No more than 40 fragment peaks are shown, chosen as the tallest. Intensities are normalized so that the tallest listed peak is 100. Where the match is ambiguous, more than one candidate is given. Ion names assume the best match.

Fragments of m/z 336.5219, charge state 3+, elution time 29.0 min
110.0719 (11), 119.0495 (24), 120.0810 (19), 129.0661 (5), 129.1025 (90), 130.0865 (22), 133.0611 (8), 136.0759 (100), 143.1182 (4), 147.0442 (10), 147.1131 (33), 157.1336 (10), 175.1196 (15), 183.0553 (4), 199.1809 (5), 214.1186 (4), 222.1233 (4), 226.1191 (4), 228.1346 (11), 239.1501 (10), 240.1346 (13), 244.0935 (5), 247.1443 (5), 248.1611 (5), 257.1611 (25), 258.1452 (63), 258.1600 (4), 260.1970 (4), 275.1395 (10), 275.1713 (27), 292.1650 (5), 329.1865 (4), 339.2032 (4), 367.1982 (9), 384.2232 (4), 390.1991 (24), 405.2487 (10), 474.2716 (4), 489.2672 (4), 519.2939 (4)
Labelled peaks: 147.1131: y1 +K; 275.1713: y2 +Q; 390.1991: y3 +D; 489.2672: y4 +V; 292.1650: b2 +YK; 405.2487: b3 +L; 519.2939: b4 +N; 367.1982: b6^2 +VD; 129.1025: y1-18; 130.0865: y1-17; 257.1611: y2-18; 258.1452: y2-17; 275.1395: b2-17; 214.1186: internal NV; 228.1346: internal LN; 244.0935: internal DQ; 136.0759: imm. Y
Best hit: YKLNVDQK
Assignment confidence: 0.99
Lower-ranked matches: -
Modified residues: none
Chemical formula: C45H74N12O14
Monoisotopic mass: 1006.5447 Da
Share of listed intensity explained: 71%
Cleavages seen: 6 of 7
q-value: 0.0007
Order not fixed by the main ion series: Y1-K2

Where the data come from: Conditions of this sample: material: SDS-PAGE gel band of immunoprecipitate; treatment: immunoprecipitation with monoclonal antibody; extract: antibody pull-down, in-gel digest. Peptides were produced with trypsin as the protease. The data were collected using HCD fragmentation.